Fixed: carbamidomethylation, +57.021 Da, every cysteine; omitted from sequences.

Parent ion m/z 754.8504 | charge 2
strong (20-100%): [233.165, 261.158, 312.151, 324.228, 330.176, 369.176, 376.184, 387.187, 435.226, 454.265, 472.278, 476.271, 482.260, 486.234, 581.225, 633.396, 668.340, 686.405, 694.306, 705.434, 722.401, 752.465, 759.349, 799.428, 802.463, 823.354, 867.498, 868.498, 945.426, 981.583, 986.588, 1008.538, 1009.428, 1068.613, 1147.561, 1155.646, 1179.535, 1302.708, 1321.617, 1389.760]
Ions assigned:
  581.225 y5
  694.306 y6
  823.354 y7
  1009.428 y8
  1179.535 y10
  387.187 b4
  759.349 y7-CH4SO
  945.426 y8-CH4SO
  369.176 b4-H2O
  482.260 b5-H2O
  668.340 b6-H2O
  486.234 internal-GLWE
Hits: {"DLTGLWEIDM(ox)DGK": "99%"}
Modifications: oxidation on M10
Formula: C65H101N15O24S
Theoretical neutral mass: 1507.6865 Da
Error: -0.1 ppm
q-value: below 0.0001
Observed mass: 1507.686 Da
Order taken from the database: D1-T3, D9-K13

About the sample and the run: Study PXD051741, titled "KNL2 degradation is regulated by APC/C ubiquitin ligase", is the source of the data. The material is from Arabidopsis thaliana. Recorded for this sample: extract: IgG bead affinity purification, in-gel tryptic digest. Proteins were subjected to digestion with trypsin. Recorded on maXis.